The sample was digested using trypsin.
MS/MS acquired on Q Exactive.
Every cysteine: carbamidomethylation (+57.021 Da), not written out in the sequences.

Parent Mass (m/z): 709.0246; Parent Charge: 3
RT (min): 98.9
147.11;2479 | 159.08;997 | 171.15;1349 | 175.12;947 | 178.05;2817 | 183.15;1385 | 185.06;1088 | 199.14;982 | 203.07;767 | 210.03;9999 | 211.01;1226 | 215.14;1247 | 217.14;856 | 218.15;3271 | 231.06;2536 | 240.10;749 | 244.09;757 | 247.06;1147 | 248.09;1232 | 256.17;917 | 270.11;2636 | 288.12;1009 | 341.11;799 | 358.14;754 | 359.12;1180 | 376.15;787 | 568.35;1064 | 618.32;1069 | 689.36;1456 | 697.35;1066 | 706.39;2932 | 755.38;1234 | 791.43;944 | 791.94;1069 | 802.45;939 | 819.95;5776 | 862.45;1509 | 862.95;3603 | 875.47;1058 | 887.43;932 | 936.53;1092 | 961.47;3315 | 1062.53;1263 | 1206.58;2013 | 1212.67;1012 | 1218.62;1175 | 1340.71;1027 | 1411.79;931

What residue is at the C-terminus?
Lysine, K.

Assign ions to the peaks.
147.11 is y_1, 203.07 is a_2, 218.15 is y_2, 231.06 is b_2, 341.11 is b_3-H2O, 359.12 is b_3, 706.39 is y_13++, 791.43 is y_15++, 791.94 is y_15++ isotope, 819.95 is y_16++, 875.47 is y_17-NH3++, 936.53 is y_8, 1212.67 is y_10, 1340.71 is y_12

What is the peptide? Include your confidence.
DDQQGGIAGAYLAEKFKDAK 99%